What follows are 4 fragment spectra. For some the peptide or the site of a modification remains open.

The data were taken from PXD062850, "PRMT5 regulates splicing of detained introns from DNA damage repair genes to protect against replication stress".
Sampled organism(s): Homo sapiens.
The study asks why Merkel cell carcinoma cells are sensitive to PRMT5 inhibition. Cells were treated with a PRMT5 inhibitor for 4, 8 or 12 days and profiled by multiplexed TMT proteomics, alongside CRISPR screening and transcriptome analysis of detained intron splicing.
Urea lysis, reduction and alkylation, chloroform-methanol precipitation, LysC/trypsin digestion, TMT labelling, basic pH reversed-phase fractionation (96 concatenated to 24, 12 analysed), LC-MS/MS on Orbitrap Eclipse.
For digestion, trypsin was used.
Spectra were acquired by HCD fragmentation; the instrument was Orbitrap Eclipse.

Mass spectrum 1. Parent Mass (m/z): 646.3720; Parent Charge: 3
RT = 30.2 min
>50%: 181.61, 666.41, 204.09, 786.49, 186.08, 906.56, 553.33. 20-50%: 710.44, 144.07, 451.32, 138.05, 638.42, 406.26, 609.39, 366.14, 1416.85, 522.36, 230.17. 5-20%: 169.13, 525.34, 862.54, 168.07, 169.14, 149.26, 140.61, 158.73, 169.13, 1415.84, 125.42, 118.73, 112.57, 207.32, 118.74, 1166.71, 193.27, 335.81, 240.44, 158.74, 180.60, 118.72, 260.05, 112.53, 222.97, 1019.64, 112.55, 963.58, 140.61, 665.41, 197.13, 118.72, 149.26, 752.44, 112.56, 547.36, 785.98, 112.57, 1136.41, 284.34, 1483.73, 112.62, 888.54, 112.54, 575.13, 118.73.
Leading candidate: (tmtpro)-TFIPVTSAK(tmtpro) with O-linked sugar of composition HexNAc1Hex1 (+365.132 Da) (unlocalised) [very likely]
Neutral mass: 1936.094 Da
Ion assignments: 451.32 is y1 +K(tmtpro); 522.36 is y2 +A; 609.39 is y3 +S; 710.44 is y4 +T; 906.56 is y6 +PV; 1019.64 is y7 +I; 1166.71 is y8 +F; 406.26 is b1 +(tmtpro)-T; 553.33 is b2 +F; 666.41 is b3 +I; 862.54 is b5 +PV; 963.58 is b6 +T; 888.54 is y6-H2O; 525.34 is a2; 638.42 is a3; 138.05 is HexNAc fragment; 144.07 is HexNAc fragment; 168.07 is HexNAc-2H2O; 186.08 is HexNAc-H2O; 204.09 is HexNAc; 366.14 is HexHexNAc; 786.49 is Y0^2+; 169.13 is internal PV-CO; 197.13 is internal PV

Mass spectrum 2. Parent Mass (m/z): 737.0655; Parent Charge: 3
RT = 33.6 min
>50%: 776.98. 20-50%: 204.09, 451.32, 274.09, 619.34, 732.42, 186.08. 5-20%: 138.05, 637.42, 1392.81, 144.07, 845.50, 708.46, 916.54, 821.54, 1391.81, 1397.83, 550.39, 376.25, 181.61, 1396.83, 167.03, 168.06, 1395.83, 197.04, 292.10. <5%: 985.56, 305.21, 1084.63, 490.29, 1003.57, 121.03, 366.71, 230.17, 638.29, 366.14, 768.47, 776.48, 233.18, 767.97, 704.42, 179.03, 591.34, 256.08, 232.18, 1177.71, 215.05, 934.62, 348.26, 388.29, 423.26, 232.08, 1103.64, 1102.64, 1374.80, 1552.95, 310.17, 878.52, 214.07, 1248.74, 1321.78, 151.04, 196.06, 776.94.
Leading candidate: (tmtpro)-ANEILAS(O-HexNAc1Hex1NeuAc1)VK(tmtpro) [very likely]
Modified residues: a TMTpro tag on the N-terminus, O-linked sugar of composition HexNAc1Hex1NeuAc1 on S7 and a TMTpro tag on K9
Neutral mass: 2208.175 Da
Order taken from the database: none
Ion assignments: 451.32 is y1 +K(tmtpro); 550.39 is y2 +V; 637.42 is y3 +S; 708.46 is y4 +A; 821.54 is y5 +L; 934.62 is y6 +I; 1177.71 is y8 +NE; 376.25 is b1 +(tmtpro)-A; 490.29 is b2 +N; 619.34 is b3 +E; 732.42 is b4 +I; 845.50 is b5 +L; 916.54 is b6 +A; 1003.57 is b7 +S; 1102.64 is b8 +V; 985.56 is b7-H2O; 1084.63 is b8-H2O; 348.26 is a1; 591.34 is a3; 704.42 is a4; 138.05 is HexNAc fragment; 144.07 is HexNAc fragment; 168.06 is HexNAc-2H2O; 186.08 is HexNAc-H2O; 204.09 is HexNAc; 274.09 is NeuAc-H2O; 292.10 is NeuAc; 366.14 is HexHexNAc; 776.98 is Y0^2+; 878.52 is Y1^2+; 1552.95 is Y0; 305.21 is whole tag; 1103.64 is b8 M+1

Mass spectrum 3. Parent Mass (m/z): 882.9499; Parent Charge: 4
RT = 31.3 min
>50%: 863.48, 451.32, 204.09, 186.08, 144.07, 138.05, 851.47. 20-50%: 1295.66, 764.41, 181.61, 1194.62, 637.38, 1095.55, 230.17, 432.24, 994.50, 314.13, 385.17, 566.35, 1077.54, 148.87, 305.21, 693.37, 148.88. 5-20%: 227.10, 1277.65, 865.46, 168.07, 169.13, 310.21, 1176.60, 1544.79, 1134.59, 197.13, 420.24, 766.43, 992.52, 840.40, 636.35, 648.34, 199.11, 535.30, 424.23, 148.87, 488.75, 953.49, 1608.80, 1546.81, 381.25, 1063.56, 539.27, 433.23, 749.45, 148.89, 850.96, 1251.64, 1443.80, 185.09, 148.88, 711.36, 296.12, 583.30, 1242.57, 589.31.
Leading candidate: not identified
Neutral mass: 3527.770 Da

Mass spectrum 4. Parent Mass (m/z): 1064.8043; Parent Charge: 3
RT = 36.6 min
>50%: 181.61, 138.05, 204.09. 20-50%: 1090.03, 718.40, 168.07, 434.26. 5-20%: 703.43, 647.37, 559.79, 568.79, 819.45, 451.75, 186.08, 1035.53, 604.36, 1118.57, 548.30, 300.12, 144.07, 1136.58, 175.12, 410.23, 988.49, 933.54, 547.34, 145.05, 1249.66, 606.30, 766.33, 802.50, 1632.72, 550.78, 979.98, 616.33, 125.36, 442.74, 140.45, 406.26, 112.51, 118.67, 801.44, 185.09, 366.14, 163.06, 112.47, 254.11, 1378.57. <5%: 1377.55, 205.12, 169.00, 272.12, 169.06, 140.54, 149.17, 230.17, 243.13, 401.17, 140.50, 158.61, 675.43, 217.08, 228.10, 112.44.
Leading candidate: (tmtpro)-ELGVVMYN(HexNAc2Hex5)C(cam)SC(cam)LAR [very likely]
Modified residues: a TMTpro tag on the N-terminus, an N-glycan of composition HexNAc2Hex5 on N8, carbamidomethylation on C9 and carbamidomethylation on C11
Neutral mass: 3191.391 Da
Order taken from the database: Y7-N8, S10-A13
Ion assignments: 175.12 is y1 +R; 606.30 is y5; 766.33 is y6 +C(cam); 434.26 is b1 +(tmtpro)-E; 547.34 is b2 +L; 604.36 is b3 +G; 703.43 is b4 +V; 802.50 is b5 +V; 933.54 is b6 +M; 406.26 is a1; 675.43 is a4; 138.05 is HexNAc fragment; 144.07 is HexNAc fragment; 168.07 is HexNAc-2H2O; 186.08 is HexNAc-H2O; 204.09 is HexNAc; 366.14 is HexHexNAc; 988.49 is Y0^2+; 1090.03 is Y1^2+